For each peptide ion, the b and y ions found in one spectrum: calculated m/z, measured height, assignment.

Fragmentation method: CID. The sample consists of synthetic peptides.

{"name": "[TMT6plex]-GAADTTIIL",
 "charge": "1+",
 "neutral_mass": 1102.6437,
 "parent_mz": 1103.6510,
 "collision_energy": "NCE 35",
 "Mz": [358.229, 429.266, 544.293, 645.341, 746.429, 859.472, 972.556],
 "ab": [10, 20, 120, 50, 140, 430, 1000],
 "ion": ["b2", "b3", "b4", "b5", "y7", "b7", "b8"]}

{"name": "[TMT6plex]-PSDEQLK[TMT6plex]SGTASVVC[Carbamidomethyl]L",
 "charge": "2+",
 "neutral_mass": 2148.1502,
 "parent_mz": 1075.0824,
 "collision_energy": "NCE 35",
 "Mz": [529.282, 658.325, 672.382, 700.893, 746.424, 749.386, 751.417, 786.383, 810.945, 830.451, 868.458, 879.986, 893.440, 899.467, 929.520, 1009.535, 1250.698, 1256.725, 1343.757, 1363.782, 1400.779, 1491.840, 1501.826, 1572.863, 1620.883, 1735.910, 1758.964, 1858.032],
 "ab": [260, 80, 40, 40, 10, 10, 110, 260, 10, 550, 30, 480, 20, 90, 1000, 470, 70, 110, 40, 30, 20, 30, 20, 20, 140, 10, 20, 20],
 "ion": ["b3", "b4", "b8^2+", "b9^2+", "y12^2+", "y7", "b10^2+", "b5", "y13^2+", "b12^2+", "y14^2+", "b13^2+", "y9", "b6", "b14^2+", "b15^2+", "y10", "b7", "b8", "y11", "b9", "y12", "b10", "b11", "y13", "y14", "b13", "b14"]}

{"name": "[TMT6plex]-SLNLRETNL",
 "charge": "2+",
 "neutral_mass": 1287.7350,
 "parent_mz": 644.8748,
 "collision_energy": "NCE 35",
 "Mz": [317.202, 407.261, 430.286, 471.782, 522.306, 544.329, 579.327, 632.336, 657.413, 745.420, 859.463, 972.547],
 "ab": [71, 119, 71, 95, 119, 190, 1000, 24, 119, 48, 71, 71],
 "ion": ["b1", "b5^2+", "b2", "b6^2+", "b7^2+", "b3", "b8^2+", "y5", "b4", "y6", "y7", "y8"]}

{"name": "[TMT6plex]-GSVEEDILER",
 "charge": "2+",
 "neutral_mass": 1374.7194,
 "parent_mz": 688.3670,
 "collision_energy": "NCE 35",
 "Mz": [287.192, 304.162, 374.224, 417.246, 473.292, 530.330, 602.335, 645.357, 731.377, 774.399, 846.404, 903.442, 959.488, 1002.510, 1072.572, 1089.542, 1201.615],
 "ab": [50, 10, 50, 30, 70, 910, 170, 140, 130, 130, 1000, 50, 190, 40, 120, 30, 180],
 "ion": ["b1", "y2", "b2", "y3", "b3", "y4", "b4", "y5", "b5", "y6", "b6", "y7", "b7", "y8", "b8", "y9", "b9"]}

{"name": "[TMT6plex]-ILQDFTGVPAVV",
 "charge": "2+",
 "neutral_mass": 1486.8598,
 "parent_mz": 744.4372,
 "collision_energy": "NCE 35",
 "Mz": [217.155, 385.245, 541.334, 846.492, 947.540, 1004.561, 1103.630, 1271.720],
 "ab": [10, 520, 10, 10, 30, 20, 1000, 20],
 "ion": ["y2", "y4", "y6", "b5", "b6", "b7", "b8", "b10"]}

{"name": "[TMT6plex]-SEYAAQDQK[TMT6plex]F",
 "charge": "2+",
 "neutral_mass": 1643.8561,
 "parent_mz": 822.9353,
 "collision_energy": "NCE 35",
 "Mz": [317.202, 446.245, 447.748, 523.344, 609.308, 651.403, 680.345, 740.396, 751.382, 766.430, 879.441, 894.488, 965.525, 994.468, 1036.562, 1122.526, 1199.626, 1328.668],
 "ab": [50, 210, 20, 100, 200, 750, 250, 380, 210, 130, 140, 160, 230, 1000, 190, 90, 210, 60],
 "ion": ["b1", "b2", "y5^2+", "y2", "b3", "y3", "b4", "b9^2+", "b5", "y4", "b6", "y5", "y6", "b7", "y7", "b8", "y8", "y9"]}

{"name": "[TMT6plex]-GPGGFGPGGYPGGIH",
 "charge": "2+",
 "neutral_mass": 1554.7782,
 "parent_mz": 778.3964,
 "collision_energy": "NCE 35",
 "Mz": [269.161, 287.192, 326.182, 383.204, 427.711, 456.222, 480.257, 498.287, 529.756, 558.267, 586.778, 635.304, 643.320, 645.356, 700.341, 702.377, 757.363, 799.430, 854.416, 856.451, 911.437, 913.473, 1058.505, 1076.536, 1230.610, 1287.632, 1400.716],
 "ab": [30, 10, 30, 40, 30, 10, 460, 50, 20, 20, 20, 30, 150, 130, 180, 230, 480, 60, 80, 60, 160, 170, 50, 1000, 60, 150, 550],
 "ion": ["y2", "b1", "y3", "y4", "y9^2+", "y10^2+", "y5", "b4", "y11^2+", "y12^2+", "y13^2+", "y14^2+", "y6", "b5", "y7", "b6", "y8", "b7", "y9", "b8", "y10", "b9", "y11", "b10", "b12", "b13", "b14"]}

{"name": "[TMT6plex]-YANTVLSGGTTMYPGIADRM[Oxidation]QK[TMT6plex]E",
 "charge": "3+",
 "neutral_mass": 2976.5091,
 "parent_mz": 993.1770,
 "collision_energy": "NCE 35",
 "Mz": [393.234, 468.760, 679.361, 695.372, 778.430, 891.514, 892.947, 943.471, 971.982, 978.546, 1044.009, 1099.559, 1100.551, 1293.149, 1389.736, 1588.788],
 "ab": [10, 20, 10, 20, 40, 30, 20, 40, 1000, 20, 10, 10, 30, 20, 10, 10],
 "ion": ["b1", "y5^2+", "b4", "y10^2+", "b5", "b6", "y13^2+", "y14^2+", "y15^2+", "b7", "y17^2+", "b19^2+", "y18^2+", "y22^2+", "y10", "b13"]}

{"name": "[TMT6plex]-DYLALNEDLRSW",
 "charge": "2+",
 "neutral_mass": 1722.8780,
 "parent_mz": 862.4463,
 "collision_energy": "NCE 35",
 "Mz": [292.129, 345.197, 448.230, 508.260, 561.314, 621.345, 676.341, 692.382, 716.885, 760.401, 805.466, 919.509, 1032.511, 1048.551, 1103.548, 1163.578, 1216.632, 1276.662, 1379.695],
 "ab": [20, 160, 30, 150, 970, 200, 70, 270, 280, 150, 210, 180, 110, 110, 160, 1000, 80, 40, 160],
 "ion": ["y2", "b1", "y3", "b2", "y4", "b3", "y5", "b4", "b10^2+", "b11^2+", "b5", "b6", "y8", "b7", "y9", "b8", "y10", "b9", "y11"]}